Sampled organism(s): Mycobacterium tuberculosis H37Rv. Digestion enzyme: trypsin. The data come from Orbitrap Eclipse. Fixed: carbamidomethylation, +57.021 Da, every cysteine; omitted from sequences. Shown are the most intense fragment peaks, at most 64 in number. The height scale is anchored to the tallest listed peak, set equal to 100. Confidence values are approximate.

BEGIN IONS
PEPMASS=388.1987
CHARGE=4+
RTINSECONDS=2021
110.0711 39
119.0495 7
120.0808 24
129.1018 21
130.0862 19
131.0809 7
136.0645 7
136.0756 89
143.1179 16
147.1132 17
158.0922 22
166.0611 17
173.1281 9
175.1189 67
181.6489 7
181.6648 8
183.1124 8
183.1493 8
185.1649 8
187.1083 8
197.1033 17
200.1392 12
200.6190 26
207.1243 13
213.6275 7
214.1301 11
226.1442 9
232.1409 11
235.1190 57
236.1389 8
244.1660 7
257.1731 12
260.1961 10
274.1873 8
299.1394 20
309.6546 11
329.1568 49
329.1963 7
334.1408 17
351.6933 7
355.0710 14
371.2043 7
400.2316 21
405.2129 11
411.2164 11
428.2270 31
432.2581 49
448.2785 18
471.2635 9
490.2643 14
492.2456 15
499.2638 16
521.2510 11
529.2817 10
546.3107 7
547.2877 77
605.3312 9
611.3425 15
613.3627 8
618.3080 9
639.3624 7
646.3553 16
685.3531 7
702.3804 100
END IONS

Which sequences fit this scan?
GRDVADPHPISTER [very strong]

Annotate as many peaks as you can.
immonium H at 110.0711; y1-NH3+ at 158.0922; y1+ at 175.1189; b2-NH3+ at 197.1033; b2+ at 214.1301; b6-NH3++ at 299.1394; b3+ at 329.1568; y6++ at 351.6933; internal RDV at 371.2043; a4+ at 400.2316; y3+ at 405.2129; y7-H2O++ at 411.2164; b4+ at 428.2270; y4+ at 492.2456; b5+ at 499.2638; y5+ at 605.3312; y6-NH3+ at 685.3531; y6+ at 702.3804

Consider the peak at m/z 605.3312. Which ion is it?
Ion y5+ is the peak at m/z 605.3312: the last 5 residues (ISTER), charge 1+.

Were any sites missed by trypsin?
1 altogether: after R2.